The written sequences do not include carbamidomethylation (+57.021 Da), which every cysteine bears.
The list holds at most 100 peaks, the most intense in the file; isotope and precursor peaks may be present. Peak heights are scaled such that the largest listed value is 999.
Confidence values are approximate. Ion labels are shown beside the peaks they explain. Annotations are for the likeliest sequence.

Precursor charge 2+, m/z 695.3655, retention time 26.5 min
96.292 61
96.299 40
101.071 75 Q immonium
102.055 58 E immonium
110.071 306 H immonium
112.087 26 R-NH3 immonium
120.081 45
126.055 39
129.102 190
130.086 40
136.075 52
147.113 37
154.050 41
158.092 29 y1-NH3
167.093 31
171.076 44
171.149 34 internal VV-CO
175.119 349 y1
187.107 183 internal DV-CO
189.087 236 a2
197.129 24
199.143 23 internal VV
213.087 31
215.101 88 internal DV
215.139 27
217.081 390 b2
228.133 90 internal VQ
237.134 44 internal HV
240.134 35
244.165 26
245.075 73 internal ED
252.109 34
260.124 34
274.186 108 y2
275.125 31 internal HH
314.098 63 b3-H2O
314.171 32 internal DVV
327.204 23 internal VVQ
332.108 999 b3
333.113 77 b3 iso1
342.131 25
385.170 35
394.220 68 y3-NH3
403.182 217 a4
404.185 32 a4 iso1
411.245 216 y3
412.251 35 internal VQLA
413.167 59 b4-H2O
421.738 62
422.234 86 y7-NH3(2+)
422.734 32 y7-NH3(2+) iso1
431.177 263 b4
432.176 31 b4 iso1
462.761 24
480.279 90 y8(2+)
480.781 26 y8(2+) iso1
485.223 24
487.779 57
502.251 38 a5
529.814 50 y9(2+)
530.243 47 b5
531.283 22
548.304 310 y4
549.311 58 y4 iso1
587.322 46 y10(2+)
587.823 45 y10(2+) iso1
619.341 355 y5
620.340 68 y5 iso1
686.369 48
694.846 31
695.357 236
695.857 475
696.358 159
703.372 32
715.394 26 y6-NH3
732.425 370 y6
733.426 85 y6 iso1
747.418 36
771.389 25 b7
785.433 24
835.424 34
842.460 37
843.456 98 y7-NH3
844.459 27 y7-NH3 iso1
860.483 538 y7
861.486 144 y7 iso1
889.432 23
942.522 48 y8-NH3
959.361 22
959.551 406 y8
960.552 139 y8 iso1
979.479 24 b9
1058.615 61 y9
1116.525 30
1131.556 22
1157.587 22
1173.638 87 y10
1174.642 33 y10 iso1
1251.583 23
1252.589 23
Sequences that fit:
- SEDVVQLAHHVR (0.99)
Modified residues: none; Share of listed intensity explained: 76%; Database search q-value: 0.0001; Taxon: Escherichia coli; Neutral mass: 1388.716 Da

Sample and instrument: Species of origin: Escherichia coli. The enzyme used for digestion was trypsin. Fragmentation by HCD; spectra measured on Q Exactive.